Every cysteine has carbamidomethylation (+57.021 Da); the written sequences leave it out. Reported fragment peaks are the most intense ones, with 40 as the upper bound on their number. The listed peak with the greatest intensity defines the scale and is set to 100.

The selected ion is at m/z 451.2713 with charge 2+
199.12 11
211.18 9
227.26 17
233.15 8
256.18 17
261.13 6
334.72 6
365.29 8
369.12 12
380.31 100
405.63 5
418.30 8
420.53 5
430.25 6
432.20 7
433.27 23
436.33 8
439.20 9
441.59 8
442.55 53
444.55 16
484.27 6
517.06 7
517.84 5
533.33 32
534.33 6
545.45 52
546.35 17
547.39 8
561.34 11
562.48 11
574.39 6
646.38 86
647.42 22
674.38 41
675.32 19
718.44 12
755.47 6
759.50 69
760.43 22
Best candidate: AAIIDGLTK, probability 99%
Mods: none | Chemical formula: C40H72N10O13 | Calculated monoisotopic mass: 900.5280 Da | Intensity explained: 56% | Cleavages seen: 5 of 8 | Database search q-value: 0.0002 | From protein: Rhodanese domain-containing protein (KP509_37G006300, A0A8T2Q5T1) | Residues: 250-258 | Species: Ceratopteris richardii
Peak identities:
b3 256.18
b4 369.12
y7 2+ 380.31
y4 418.30
p-H2O 2+ 442.55
b5 484.27
y5 533.33
y5 13C 534.33
y6 646.38
y6 13C 647.42
b8 755.47
y7 759.50
y7 13C 760.43

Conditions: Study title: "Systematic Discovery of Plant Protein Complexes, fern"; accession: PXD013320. Organism of origin: Ceratopteris richardii. Experimental condition: run type: fraction series; material: frond extract; extract: native extract, size exclusion chromatography. Peptides were produced with trypsin as the protease. Source instrument: Orbitrap Fusion. Fragment m/z values are accurate only to about 0.5.